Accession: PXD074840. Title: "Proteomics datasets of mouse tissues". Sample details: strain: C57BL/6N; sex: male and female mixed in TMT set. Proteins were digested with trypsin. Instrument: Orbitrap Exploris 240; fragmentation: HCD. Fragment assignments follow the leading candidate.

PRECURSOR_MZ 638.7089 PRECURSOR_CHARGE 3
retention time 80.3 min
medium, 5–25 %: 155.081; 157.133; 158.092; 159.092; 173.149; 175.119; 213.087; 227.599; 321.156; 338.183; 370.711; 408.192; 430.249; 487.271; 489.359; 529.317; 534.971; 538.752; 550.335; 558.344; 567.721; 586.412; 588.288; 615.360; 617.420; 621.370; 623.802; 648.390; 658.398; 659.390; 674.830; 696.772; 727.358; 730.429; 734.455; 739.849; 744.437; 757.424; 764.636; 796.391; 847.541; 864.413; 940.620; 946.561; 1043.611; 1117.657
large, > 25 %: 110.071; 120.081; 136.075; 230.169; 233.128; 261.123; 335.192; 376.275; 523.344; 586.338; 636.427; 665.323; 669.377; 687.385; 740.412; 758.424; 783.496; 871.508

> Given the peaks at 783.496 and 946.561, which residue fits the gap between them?
Delta = 163.065; match: tyrosine (Y) (residue mass 163.063).

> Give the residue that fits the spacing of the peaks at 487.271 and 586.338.
The gap amounts to 99.067; the matching residue is valine (V) at residue mass 99.068.

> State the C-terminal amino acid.
K, that is, lysine.

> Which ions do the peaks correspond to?
y1 +K(tmt) (376.275), y2 +F (523.344), y3 +L (636.427), y4 +F (783.496), y5 +Y (946.561), y6 +P (1043.611), b2 +(tmt)-AE (430.249), b3 +G (487.271), b4 +V (586.338), b5 +T (687.385), b6 +A (758.424), b7 +L (871.508), b5-H2O (669.377), b6-H2O (740.412), a4 (558.344), a5 (659.390), a6 (730.429), internal PY-CO (233.128), internal PY (261.123), internal PYF (408.192), imm F (120.081), imm Y (136.075), intact tag (230.169)

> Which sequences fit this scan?
(tmt)-AEGVTALPYFLFK(tmt) (99%)